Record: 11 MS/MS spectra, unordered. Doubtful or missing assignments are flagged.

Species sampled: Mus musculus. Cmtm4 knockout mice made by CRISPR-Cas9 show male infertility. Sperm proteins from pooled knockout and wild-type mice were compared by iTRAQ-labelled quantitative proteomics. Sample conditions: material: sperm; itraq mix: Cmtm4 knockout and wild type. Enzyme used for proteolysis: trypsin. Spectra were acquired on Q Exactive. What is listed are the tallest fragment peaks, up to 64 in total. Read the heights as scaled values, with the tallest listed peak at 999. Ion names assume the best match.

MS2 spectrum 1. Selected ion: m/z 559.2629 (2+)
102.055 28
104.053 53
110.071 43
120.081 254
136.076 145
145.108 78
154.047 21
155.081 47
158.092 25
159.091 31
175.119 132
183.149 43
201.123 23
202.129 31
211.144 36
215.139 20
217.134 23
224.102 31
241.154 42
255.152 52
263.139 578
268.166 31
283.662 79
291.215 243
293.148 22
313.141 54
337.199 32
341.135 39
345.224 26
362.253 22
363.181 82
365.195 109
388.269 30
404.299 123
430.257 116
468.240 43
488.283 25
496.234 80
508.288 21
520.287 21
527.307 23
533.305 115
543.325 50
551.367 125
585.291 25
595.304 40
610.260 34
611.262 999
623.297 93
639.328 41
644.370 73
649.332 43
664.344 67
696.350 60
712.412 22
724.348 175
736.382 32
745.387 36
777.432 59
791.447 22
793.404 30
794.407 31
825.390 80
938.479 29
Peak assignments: nothing assigned
Suggested sequence: no confident match

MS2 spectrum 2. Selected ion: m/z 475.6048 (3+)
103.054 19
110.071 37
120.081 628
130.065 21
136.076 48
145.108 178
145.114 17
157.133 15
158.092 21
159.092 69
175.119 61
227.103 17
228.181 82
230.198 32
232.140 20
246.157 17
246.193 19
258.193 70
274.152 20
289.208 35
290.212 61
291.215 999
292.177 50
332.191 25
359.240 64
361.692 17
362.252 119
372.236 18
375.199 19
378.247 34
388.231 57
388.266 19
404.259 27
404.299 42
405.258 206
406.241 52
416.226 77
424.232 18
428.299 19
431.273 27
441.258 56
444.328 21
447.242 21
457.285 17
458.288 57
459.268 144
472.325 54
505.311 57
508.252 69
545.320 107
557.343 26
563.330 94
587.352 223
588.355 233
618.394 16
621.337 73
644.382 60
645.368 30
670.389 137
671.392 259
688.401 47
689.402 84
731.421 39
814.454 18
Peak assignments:
| m/z | ion |
|---|---|
| 291.215 | y1 +K(+144.10) |
| 406.241 | y2 +D |
| 505.311 | y3 +V |
| 618.394 | y4 +I |
| 292.177 | b1 +(+144.10)-F |
| 508.252 | b3 +SE |
| 621.337 | b4 +L |
| 388.231 | y2-H2O |
| 120.081 | imm(F) |
| 159.092 | imm(W) |
| 145.108 | cleaved tag |
Suggested sequence: (+144.10)-FSELWIVDK(+144.10), probable

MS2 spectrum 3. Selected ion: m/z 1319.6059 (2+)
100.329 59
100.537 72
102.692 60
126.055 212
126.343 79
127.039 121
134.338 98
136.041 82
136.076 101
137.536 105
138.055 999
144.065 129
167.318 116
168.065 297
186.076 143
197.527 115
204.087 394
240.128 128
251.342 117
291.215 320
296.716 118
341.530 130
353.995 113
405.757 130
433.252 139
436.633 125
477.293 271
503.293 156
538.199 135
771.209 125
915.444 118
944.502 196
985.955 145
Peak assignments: nothing assigned
Suggested sequence: not identified

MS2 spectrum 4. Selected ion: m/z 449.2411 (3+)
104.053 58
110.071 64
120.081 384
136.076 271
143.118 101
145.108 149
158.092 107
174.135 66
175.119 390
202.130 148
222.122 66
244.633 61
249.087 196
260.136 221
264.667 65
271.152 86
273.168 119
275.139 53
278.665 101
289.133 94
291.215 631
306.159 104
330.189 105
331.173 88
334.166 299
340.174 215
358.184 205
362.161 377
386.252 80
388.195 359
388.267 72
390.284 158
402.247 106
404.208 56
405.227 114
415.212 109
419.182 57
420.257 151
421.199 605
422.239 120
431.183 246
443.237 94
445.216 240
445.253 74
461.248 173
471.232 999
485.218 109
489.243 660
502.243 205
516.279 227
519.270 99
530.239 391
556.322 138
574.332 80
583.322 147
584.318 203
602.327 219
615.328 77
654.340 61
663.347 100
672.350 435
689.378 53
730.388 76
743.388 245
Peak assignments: nothing assigned
Suggested sequence: unassigned

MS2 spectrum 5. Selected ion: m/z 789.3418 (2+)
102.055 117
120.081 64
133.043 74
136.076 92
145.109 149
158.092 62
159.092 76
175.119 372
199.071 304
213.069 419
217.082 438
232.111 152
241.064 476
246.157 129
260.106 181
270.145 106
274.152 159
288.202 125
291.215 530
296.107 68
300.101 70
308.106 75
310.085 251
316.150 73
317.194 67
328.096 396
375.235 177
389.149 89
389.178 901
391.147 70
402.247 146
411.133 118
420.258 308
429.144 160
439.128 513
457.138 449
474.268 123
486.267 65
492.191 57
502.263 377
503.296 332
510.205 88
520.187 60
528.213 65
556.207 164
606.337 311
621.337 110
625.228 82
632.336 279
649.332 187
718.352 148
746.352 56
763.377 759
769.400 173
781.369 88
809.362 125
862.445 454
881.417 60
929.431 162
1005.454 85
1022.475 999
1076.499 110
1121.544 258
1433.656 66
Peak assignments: nothing assigned
Suggested sequence: unidentified

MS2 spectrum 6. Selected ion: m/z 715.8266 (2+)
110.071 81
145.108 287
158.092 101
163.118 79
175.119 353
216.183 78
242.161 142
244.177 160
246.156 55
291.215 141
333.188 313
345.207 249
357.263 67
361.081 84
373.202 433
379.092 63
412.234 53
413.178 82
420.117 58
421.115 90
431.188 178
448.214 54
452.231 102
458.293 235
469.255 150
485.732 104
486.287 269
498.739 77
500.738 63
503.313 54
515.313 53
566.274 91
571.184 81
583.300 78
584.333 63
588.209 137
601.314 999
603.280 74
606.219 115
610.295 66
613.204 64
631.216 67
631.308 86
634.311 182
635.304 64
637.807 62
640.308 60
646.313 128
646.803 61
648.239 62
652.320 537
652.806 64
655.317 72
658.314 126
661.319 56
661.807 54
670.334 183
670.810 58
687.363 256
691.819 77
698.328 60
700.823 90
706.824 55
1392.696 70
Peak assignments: nothing assigned
Suggested sequence: not identified

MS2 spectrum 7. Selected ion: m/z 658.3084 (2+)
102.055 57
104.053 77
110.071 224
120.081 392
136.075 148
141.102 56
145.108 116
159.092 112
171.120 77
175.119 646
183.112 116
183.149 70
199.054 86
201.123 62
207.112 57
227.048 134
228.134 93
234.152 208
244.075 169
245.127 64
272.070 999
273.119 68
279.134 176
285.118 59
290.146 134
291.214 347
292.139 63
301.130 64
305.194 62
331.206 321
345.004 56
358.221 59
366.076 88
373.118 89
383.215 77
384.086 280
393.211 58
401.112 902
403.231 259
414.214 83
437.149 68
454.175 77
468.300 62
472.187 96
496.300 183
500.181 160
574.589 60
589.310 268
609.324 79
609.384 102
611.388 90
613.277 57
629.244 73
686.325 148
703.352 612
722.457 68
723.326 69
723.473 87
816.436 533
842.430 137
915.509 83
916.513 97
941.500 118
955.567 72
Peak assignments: nothing assigned
Suggested sequence: unknown

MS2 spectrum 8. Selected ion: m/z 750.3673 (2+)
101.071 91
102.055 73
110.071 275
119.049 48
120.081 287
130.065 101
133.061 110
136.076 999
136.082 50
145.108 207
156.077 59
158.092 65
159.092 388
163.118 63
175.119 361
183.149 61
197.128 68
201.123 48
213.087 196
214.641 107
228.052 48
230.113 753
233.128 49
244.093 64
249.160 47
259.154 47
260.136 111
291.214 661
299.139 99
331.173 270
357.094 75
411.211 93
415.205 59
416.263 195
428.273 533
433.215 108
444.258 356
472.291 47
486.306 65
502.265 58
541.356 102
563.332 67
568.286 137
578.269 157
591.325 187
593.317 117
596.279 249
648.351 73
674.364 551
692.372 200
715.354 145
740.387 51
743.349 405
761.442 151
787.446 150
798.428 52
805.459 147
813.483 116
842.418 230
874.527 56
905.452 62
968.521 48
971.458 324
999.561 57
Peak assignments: nothing assigned
Suggested sequence: no reliable match

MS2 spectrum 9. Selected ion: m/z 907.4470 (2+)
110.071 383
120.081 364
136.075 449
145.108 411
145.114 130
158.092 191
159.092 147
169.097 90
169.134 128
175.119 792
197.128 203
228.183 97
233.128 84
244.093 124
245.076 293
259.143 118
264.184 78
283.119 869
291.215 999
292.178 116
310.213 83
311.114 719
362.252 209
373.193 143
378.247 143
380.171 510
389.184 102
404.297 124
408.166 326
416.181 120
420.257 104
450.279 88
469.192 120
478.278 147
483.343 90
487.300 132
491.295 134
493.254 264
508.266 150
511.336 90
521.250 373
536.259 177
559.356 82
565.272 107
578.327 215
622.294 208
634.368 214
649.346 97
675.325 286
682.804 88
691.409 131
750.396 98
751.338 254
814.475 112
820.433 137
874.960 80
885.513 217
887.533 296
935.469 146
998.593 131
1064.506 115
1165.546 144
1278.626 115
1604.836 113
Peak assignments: nothing assigned
Suggested sequence: unassigned

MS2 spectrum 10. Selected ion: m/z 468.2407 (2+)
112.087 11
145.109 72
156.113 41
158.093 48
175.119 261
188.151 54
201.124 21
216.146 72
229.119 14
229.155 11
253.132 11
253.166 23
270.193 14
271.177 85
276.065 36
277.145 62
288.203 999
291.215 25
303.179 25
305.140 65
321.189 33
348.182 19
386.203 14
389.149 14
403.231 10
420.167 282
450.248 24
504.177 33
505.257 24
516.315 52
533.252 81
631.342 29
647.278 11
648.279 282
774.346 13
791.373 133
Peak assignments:
| m/z | ion |
|---|---|
| 175.119 | y1 +R |
| 288.203 | y2 +I |
| 403.231 | y3 +D |
| 533.252 | b4 |
| 648.279 | b5 +D |
| 158.093 | y1-NH3 |
| 270.193 | y2-H2O |
| 271.177 | y2-NH3 |
| 386.203 | y3-NH3 |
| 303.179 | a2 |
| 505.257 | a4 |
| 201.124 | internal DI-CO |
| 229.119 | internal DI |
| 389.149 | internal AMAD |
| 112.087 | imm(R-NH3) |
| 145.109 | cleaved tag |
Suggested sequence: (+144.10)-DAMADIR, unlikely

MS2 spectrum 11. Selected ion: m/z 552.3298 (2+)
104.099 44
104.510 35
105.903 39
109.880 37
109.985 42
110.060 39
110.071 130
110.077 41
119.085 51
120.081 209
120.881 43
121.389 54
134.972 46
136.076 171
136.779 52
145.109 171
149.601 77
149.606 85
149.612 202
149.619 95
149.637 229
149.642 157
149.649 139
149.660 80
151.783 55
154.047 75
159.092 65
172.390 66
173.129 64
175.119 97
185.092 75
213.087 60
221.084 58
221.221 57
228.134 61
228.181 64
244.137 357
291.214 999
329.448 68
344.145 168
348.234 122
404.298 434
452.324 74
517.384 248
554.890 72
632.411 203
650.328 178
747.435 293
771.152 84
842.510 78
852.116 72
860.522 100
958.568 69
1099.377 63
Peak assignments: nothing assigned
Suggested sequence: unassigned